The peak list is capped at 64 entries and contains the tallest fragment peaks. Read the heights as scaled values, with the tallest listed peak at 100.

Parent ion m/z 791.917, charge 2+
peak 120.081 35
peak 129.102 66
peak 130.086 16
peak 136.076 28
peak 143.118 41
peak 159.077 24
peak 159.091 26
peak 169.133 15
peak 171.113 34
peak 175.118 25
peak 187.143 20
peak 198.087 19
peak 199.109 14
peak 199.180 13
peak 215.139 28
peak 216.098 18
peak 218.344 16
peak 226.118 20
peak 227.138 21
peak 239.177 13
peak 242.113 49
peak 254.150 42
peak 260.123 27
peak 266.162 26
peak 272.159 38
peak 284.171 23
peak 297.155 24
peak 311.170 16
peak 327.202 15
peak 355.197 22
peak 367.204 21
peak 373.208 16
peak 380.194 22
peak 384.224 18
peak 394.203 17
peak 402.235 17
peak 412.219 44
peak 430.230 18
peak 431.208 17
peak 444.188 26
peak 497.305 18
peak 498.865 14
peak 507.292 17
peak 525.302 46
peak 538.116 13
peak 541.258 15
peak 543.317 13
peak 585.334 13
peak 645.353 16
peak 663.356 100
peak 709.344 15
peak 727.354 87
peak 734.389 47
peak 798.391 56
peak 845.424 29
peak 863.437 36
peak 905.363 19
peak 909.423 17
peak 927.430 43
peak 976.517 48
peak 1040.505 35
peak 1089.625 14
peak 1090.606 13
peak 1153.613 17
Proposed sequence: GLTGTLIEAPAQM(+15.99)HK, 0.99
Formula: C68H115N19O22S
Bond coverage: 9 of 14
Protein: Multicopper oxidase abr1 (abr1, Q4WZB4)
Order not fixed by the main ion series: G1-L2, G4-T5, P10-Q12, H14-K15
Fragment matches:
mz,ion
284.171,y2
431.208,y3
727.354,y6
798.391,y7
927.430,y8
1040.505,y9
1153.613,y10
171.113,b2
272.159,b3
430.230,b5
543.317,b6
129.102,y1-H2O
130.086,y1-NH3
266.162,y2-H2O
541.258,y4-H2O
663.356,y6-CH4SO
734.389,y7-CH4SO
863.437,y8-CH4SO
909.423,y8-H2O
976.517,y9-CH4SO
254.150,b3-H2O
311.170,b4-H2O
412.219,b5-H2O
525.302,b6-H2O
143.118,a2
402.235,a5
242.113,internal TGT-H2O
260.123,internal TGT
297.155,internal PAQ
373.208,internal LTGT
444.188,internal PAQM(+15.99)

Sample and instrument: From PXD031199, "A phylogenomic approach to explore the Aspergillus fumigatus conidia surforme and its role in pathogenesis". Conditions of this sample: material: conidial surface peptides (trypsin shaving); medium: potato dextrose agar. Proteins were cut into peptides with trypsin. The peptides were measured on Q Exactive HF.